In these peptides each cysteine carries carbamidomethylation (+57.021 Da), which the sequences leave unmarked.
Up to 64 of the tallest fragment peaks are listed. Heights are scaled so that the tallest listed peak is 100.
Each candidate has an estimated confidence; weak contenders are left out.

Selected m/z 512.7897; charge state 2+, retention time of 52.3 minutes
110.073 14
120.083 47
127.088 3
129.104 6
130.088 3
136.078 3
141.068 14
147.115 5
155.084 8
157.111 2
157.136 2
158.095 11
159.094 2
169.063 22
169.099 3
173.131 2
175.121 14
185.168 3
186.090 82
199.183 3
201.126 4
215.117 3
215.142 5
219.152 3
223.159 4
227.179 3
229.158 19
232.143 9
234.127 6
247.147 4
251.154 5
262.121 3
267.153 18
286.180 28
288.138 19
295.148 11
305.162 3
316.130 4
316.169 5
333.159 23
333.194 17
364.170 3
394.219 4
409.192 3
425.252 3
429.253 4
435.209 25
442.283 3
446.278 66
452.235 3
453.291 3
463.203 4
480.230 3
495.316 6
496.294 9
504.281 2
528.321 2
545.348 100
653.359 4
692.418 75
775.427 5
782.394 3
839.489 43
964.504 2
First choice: ANFFVLTGR
Chance of being right: 0.99
Molecular formula: C48H73N13O12
Explained intensity: 74%
Bonds covered: 7 of 8
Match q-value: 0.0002
Observed mass: 1023.565 Da
Fragment annotation:
110.073 14 n/a
120.083 47 F immonium
127.088 3 n/a
129.104 6 n/a
130.088 3 n/a
136.078 3 n/a
141.068 14 n/a
147.115 5 n/a
155.084 8 n/a
157.111 2 y1-H2O
157.136 2 n/a
158.095 11 a2
159.094 2 n/a
169.063 22 b2-NH3
169.099 3 n/a
173.131 2 n/a
175.121 14 y1
185.168 3 n/a
186.090 82 b2
199.183 3 n/a
201.126 4 n/a
215.117 3 y2-NH3
215.142 5 internal-LT
219.152 3 internal-FV-CO
223.159 4 n/a
227.179 3 n/a
229.158 19 n/a
232.143 9 y2
234.127 6 internal-NF-CO
247.147 4 internal-FV
251.154 5 n/a
262.121 3 internal-NF
267.153 18 internal-FF-CO
286.180 28 n/a
288.138 19 n/a
295.148 11 internal-FF
305.162 3 a3
316.130 4 b3-NH3
316.169 5 y3-NH3
333.159 23 b3
333.194 17 y3
364.170 3 n/a
394.219 4 internal-FFV
409.192 3 internal-NFF
425.252 3 n/a
429.253 4 y4-NH3
435.209 25 n/a
442.283 3 n/a
446.278 66 y4
452.235 3 a4
453.291 3 n/a
463.203 4 b4-NH3
480.230 3 b4
495.316 6 n/a
496.294 9 n/a
504.281 2 parent-NH3^2+
528.321 2 y5-NH3
545.348 100 y5
653.359 4 n/a
692.418 75 y6
775.427 5 b7-H2O
782.394 3 n/a
839.489 43 y7
964.504 2 n/a

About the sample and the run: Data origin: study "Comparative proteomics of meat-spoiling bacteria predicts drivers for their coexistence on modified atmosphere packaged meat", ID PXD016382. Sample conditions: material: bacterial cells; medium: meat simulation medium; time: exponential growth phase. Cleavage enzyme: trypsin. The peptide ions were fragmented by HCD; the mass spectrometer was Q Exactive HF-X.